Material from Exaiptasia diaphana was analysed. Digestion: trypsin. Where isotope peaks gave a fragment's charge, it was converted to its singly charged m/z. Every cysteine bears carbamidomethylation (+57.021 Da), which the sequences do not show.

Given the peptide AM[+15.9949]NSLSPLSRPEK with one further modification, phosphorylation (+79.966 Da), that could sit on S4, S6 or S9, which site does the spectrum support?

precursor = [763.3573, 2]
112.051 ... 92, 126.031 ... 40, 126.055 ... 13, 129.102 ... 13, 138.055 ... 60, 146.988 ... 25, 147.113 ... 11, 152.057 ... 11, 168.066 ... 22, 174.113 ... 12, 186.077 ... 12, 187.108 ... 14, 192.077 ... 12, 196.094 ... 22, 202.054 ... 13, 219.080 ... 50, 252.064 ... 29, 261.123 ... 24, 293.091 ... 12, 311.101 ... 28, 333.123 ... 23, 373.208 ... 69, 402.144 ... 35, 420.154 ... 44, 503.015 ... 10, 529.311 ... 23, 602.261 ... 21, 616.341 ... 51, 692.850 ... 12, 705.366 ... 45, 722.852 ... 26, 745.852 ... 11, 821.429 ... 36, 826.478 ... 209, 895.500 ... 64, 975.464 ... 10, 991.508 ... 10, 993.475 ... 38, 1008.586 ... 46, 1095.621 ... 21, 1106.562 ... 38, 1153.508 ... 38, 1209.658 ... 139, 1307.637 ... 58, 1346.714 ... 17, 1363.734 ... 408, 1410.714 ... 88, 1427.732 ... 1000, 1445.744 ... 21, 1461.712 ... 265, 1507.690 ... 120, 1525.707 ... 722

The modification is located at S6, i.e. AM[+15.9949]NSLS[+79.9663]PLSRPEK. The fragment evidence, b4 at 420.154, y8 at 993.475 and y9 at 1106.562, agrees with S6 but not with S4. The ions y5 at 616.341 and y7 at 826.478 fit S6 and not S9.

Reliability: high
Assigned peaks: 1525.707 is precursor, 826.478 is y7, 1209.658 is y11-H3PO4, 373.208 is y3, 895.500 is y8-H3PO4, 1307.637 is y11, 616.341 is y5, 219.080 is b2, 1008.586 is y9-H3PO4, 420.154 is b4, 1153.508 is b10, 993.475 is y8, 1106.562 is y9, 402.144 is b4-H2O, 529.311 is y4, 333.123 is b3, 602.261 is b6-H3PO4, 1095.621 is y10-H3PO4, 129.102 is y1-H2O, 147.113 is y1, 975.464 is y8-H2O